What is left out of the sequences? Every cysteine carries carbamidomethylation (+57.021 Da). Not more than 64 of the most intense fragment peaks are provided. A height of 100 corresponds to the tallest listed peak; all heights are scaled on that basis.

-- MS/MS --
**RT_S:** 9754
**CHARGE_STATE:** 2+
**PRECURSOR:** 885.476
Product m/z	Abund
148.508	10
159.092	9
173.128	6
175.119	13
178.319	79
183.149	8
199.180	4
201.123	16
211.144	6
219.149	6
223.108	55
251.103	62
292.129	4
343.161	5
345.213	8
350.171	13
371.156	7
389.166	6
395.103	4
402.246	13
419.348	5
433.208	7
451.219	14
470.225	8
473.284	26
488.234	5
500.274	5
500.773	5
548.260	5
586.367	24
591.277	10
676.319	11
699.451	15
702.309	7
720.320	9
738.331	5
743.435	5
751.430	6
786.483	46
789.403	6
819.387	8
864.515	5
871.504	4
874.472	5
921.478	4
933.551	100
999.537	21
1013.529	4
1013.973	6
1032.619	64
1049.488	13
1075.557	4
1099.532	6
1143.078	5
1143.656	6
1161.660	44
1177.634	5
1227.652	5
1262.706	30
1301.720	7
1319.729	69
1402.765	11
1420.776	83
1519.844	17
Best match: SYVTGTEVFSLLANLR (confidence 0.95)
PTMs: none
Matched intensity: 72%
Backbone bonds with an ion: 13 of 15
Observed mass: 1768.937 Da
Interpreted peaks: 175.119 [y1+], 402.246 [y3+], 473.284 [y4+], 586.367 [y5+], 699.451 [y6+], 786.483 [y7+], 933.551 [y8+], 1032.619 [y9+], 1161.660 [y10+], 1262.706 [y11+], 1319.729 [y12+], 1420.776 [y13+], 1519.844 [y14+], 251.103 [b2+], 350.171 [b3+], 451.219 [b4+], 738.331 [b7+], 1143.656 [y10-H2O+], 1301.720 [y12-H2O+], 1402.765 [y13-H2O+], 433.208 [b4-H2O+], 591.277 [b6-H2O+], 720.320 [b7-H2O+], 819.387 [b8-H2O+], 223.108 [a2+], 173.128 [internal VT-CO], 201.123 [internal VT], 389.166 [internal TGTE]

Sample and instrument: Recorded for this sample: organism: Homo sapiens; method: Orbitrap Fusion Lumos, trypsin digest, EThcD. Digestion enzyme: trypsin. Fragmentation type: HCD.